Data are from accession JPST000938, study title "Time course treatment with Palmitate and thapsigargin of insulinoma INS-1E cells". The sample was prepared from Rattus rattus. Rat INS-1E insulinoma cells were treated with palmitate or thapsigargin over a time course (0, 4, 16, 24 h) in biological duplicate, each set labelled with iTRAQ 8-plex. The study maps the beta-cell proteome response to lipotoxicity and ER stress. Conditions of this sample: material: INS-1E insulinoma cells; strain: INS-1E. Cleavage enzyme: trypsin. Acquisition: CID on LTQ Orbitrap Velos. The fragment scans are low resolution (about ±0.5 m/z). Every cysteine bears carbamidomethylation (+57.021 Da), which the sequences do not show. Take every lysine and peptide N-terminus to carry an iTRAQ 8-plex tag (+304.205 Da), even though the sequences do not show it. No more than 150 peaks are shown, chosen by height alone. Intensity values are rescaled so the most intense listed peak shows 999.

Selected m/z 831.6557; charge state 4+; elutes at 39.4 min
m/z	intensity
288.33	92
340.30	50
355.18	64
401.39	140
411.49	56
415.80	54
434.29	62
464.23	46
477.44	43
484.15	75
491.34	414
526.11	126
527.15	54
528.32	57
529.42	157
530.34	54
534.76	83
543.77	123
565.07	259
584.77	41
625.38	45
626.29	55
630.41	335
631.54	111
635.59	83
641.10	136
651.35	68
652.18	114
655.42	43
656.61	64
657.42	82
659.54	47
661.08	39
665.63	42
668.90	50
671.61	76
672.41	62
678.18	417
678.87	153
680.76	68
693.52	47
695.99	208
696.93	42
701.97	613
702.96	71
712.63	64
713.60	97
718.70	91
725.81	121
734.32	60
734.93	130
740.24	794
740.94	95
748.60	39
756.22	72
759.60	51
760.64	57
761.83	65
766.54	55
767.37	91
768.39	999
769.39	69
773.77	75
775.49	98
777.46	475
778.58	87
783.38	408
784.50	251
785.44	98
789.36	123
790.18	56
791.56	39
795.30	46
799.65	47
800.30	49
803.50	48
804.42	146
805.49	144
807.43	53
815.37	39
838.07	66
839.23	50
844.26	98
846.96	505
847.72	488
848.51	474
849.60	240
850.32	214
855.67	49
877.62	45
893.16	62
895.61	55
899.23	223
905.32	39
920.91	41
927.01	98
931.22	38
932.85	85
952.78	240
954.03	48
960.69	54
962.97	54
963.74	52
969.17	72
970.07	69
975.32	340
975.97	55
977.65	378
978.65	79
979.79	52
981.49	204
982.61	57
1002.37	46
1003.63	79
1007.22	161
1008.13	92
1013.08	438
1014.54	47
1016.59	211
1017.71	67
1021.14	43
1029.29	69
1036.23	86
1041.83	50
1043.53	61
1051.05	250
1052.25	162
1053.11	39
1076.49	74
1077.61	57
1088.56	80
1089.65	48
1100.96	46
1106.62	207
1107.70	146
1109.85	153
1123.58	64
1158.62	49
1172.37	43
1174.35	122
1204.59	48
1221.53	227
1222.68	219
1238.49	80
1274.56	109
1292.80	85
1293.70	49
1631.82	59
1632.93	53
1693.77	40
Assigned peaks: y(2) 288.33, y(3) 401.39, b(1) 434.29, b(3)++ 491.34, y(4) 529.42, y(4) iso1 530.34, b(4)++ 534.76, y(5) 630.41, y(5) iso1 631.54, b(11)+++ 635.59, b(6)++ 652.18, b(12)+++ 678.18, b(13)+++ or y(12)-H2O++ 701.97, b(14)+++ 740.24, y(6) 777.46, y(6) iso1 778.58, b(15)+++ 783.38, b(8)++ 789.36, b(9)++ 846.96, y(7) 848.51, y(7) iso1 849.60, b(11)++ 952.78, b(20)+++ 975.32, y(8) 977.65, y(8) iso1 978.65, b(3) 981.49, b(3) iso1 982.61, b(21)+++ 1013.08, b(12)++ 1016.59, y(9)-H2O 1088.56, y(9) 1106.62, y(9) iso1 1107.70, b(14)++ 1109.85, b(15)++ 1174.35, y(10)-NH3 1204.59, y(10) 1221.53, y(10) iso1 1222.68, b(16)++ 1238.49, y(14) 1631.82, y(14) iso1 1632.93
Rank 1: EKDSPHM(ox)QDPNQADEEAM(ox)TQIIR - 99%
Chemical formula: C123[13C]14H223N39[15N]2O50S2
Calculated monoisotopic mass: 3322.6019 Da
Matched intensity: 48%
Backbone bonds with an ion: 17 of 22
Measured neutral mass: 3322.594 Da